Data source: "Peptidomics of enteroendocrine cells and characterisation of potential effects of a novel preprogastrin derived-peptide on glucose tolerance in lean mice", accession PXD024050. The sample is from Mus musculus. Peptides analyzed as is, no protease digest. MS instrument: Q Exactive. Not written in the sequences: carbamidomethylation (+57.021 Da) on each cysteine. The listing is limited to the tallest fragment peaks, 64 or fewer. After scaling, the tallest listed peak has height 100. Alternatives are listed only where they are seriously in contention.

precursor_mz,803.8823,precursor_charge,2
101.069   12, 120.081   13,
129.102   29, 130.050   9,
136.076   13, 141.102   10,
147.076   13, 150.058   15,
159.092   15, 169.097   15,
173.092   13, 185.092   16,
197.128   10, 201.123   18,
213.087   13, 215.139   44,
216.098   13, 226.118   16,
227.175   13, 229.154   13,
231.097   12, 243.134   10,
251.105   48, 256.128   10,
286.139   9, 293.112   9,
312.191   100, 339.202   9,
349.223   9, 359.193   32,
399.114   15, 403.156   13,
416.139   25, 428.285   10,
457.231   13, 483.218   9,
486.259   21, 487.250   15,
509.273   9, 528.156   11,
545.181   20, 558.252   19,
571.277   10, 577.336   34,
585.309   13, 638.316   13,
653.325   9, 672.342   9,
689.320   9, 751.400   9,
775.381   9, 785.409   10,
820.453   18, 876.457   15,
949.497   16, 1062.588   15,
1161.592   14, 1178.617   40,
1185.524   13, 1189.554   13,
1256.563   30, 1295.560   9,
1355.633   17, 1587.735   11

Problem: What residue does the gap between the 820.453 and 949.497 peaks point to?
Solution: For a gap of 129.044, the match is glutamate (E), with residue mass 129.043.

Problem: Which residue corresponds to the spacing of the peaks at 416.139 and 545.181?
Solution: Gap of 129.042 observed, consistent with residue mass 129.043 for glutamate (E).

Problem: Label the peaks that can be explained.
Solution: 215.139 is y(2), 312.191 is y(3), 577.336 is y(6), 820.453 is y(8), 949.497 is y(9), 1062.588 is y(10), 130.050 is b(1), 416.139 is b(4), 545.181 is b(5), 1295.560 is b(12), 197.128 is y(2)-H2O, 399.114 is b(4)-NH3, 528.156 is b(5)-NH3

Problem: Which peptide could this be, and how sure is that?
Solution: (+42.01)-SDNGELEDKPPAPPV 0.99

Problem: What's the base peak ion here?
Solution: Identity of m/z 312.191: y(3) - the last 3 residues (PPV), charge 1+.